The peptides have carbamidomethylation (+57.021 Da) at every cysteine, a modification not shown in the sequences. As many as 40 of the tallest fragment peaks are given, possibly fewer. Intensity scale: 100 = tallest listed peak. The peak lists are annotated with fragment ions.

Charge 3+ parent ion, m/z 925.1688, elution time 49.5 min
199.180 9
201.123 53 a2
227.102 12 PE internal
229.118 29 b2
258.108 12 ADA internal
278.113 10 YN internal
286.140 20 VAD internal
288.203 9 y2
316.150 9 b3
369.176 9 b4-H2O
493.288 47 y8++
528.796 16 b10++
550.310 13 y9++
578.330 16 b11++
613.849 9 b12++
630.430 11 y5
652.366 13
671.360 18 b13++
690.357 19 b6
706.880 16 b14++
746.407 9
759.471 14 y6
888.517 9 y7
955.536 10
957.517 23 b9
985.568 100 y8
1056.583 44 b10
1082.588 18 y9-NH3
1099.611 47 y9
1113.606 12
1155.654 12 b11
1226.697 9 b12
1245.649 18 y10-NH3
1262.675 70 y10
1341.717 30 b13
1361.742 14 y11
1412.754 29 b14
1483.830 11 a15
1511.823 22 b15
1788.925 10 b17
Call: DLSAFRPGLVVADAVYNPEETKLLR, firm
PTMs: none; Chemical formula: C125H201N33O38; Calculated monoisotopic mass: 2772.4810 Da; Intensity explained: 94%; Bond coverage: 16 of 24; Observed mass: 2772.485 Da

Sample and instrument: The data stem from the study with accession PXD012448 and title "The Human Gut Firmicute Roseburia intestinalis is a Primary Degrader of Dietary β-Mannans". The sample was obtained from Roseburia intestinalis L1-82. Sample details: strain: L1-82; genome: PRJNA30005; medium: YCFA with 0.5% glucose; time: mid-exponential phase. The digesting enzyme was trypsin. Peptides were fragmented with HCD and the spectra were recorded on Q Exactive.